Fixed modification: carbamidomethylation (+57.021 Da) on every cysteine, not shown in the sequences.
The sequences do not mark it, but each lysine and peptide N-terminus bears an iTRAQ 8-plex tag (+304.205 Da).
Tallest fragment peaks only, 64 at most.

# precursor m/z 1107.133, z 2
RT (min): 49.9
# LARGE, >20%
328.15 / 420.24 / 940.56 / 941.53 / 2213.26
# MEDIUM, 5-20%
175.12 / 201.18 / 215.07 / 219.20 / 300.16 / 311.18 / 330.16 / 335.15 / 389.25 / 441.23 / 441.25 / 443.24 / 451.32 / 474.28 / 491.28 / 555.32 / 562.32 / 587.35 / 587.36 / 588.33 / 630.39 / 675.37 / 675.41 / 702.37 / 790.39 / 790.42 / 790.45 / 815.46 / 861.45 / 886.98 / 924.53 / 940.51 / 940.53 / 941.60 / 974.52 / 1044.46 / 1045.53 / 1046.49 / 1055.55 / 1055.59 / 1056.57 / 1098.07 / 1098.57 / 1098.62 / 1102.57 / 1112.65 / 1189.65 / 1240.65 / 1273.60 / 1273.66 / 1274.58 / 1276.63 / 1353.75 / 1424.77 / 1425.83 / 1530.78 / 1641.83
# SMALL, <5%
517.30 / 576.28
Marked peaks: 175.12 (y1 +R), 587.35 (y5), 702.37 (y6 +D), 815.46 (y7 +L), 1353.75 (y12), 420.24 (b1 +D), 491.28 (b2 +A), 562.32 (b3 +A), 675.41 (b4 +L), 1098.62 (prec-NH3++)
Candidates, best first:
- DAALNAIQSPLLDIGIER (99%)
Modifications: only the fixed ones | Molecular formula: C90[13C]7H165N26[15N]O31 | Theoretical neutral mass: 2212.2370 Da | Matched intensity: 16% | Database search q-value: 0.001 | Measured neutral mass: 2212.251 Da

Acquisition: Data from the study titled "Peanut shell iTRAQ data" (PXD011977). Derived from Arachis hypogaea. Proteins were subjected to digestion with trypsin. For these measurements the instrument was TripleTOF 5600.